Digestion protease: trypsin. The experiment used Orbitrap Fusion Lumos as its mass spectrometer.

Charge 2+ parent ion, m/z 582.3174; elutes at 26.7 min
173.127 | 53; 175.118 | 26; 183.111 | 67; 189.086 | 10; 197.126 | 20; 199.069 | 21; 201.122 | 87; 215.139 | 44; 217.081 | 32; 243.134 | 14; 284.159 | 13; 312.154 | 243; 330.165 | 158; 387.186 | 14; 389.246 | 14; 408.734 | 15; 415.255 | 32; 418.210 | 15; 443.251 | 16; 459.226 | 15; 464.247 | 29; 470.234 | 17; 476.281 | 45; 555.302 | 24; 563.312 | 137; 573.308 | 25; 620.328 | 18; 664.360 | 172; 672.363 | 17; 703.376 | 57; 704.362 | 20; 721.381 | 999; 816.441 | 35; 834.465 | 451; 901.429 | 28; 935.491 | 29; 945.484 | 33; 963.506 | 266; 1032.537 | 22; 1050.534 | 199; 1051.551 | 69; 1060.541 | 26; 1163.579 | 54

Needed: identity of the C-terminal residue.
Arginine, written R.

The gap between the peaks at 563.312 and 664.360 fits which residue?
Taking the difference yields 101.048, in agreement with threonine (T), residue mass 101.048.

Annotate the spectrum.
175.118 = y1 +R | 389.246 = y3 +TL | 476.281 = y4 +S | 563.312 = y5 +S | 664.360 = y6 +T | 721.381 = y7 +G | 834.465 = y8 +I | 963.506 = y9 +E | 1050.534 = y10 +S | 201.122 = b2 +LS | 330.165 = b3 +E | 443.251 = b4 +I | 703.376 = y7-H2O | 704.362 = y7-NH3 | 408.734 = y8-H2O++ | 1032.537 = y10-H2O | 183.111 = b2-H2O | 312.154 = b3-H2O | 173.127 = a2 | 415.255 = a4 | 573.308 = precursor-H2O++ | 189.086 = int. TS | 197.126 = int. TL-H2O | 199.069 = int. SE-H2O | 215.139 = int. TL | 217.081 = int. SE | 243.134 = int. EI | 387.186 = int. SEIG

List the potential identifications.
* LSEIGTSSTLR: very strong

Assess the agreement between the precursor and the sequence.
Theoretical m/z = 582.3170, thus error = +0.8 ppm.